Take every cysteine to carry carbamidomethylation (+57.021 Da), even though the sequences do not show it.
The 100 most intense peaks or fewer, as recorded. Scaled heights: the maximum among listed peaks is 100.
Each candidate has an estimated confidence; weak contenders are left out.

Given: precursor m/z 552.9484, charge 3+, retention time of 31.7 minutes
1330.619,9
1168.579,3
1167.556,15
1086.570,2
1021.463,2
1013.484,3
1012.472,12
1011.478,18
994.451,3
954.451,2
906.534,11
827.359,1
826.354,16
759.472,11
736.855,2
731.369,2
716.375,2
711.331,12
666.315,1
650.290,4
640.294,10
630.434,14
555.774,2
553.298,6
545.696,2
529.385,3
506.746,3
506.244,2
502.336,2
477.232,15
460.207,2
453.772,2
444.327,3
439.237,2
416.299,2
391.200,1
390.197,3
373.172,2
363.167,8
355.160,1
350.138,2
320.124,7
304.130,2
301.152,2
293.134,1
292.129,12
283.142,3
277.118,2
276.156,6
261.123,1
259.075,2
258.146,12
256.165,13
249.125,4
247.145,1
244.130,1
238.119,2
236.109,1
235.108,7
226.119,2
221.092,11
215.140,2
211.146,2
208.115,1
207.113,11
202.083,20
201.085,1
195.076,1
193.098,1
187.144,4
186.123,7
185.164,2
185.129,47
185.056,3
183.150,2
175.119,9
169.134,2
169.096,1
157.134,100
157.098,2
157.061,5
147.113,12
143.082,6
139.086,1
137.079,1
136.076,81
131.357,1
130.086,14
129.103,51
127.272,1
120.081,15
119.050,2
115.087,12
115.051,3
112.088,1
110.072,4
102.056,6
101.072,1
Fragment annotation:
  147.113 y1
  276.156 y2
  390.197 y3
  477.232 y4
  640.294 y5
  711.331 y6
  826.354 y7
  954.451 y8
  1011.478 y9
  506.244 y9^2+
  555.774 y10^2+
  1167.556 y11
  1330.619 y12
  736.855 y14^2+
  185.129 b2
  256.165 b3
  129.103 y1-H2O
  130.086 y1-NH3
  258.146 y2-H2O
  373.172 y3-NH3
  460.207 y4-NH3
  994.451 y9-NH3
  157.134 a2
  115.087 int(AA-CO)
  143.082 int(AA)
  157.098 int(GV)
  186.123 int(GK)
  193.098 int(YG-CO)
  202.083 int(SN)
  207.113 int(AY-CO)
  221.092 int(YG)
  235.108 int(AY)
  244.130 int(KD)
  292.129 int(AYG)
  301.152 int(GKD)
  350.138 int(DAY)
  363.167 int(AAYG)
  391.200 int(AYGV)
  102.056 immonium E
  136.076 immonium Y
  137.079 immonium Y M+1
  208.115 int(AY-CO) M+1
  236.109 int(AY) M+1
  293.134 int(AYG) M+1
  827.359 y7 M+1
Top hit: ALAAYGVGKDAYSNEK
Probability: 0.99
Chemical formula: C73H113N19O25; Calculated mass: 1655.8155 Da; Error: +4.7 ppm; Share of listed intensity explained: 75%; Bonds covered: 14 of 15; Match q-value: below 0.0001; From protein: Fructose-bisphosphate aldolase class 1 (fda, A0AA87NQC8); Precursor neutral mass: 1655.823 Da; Order not fixed by the main ion series: A1-L2

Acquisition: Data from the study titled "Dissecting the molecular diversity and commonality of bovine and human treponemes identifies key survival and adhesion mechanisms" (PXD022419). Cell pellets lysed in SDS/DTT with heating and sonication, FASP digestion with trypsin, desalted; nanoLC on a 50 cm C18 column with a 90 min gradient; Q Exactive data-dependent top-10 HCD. Sample conditions: material: cell pellet. Protein cleavage by trypsin. Instrument: Q Exactive.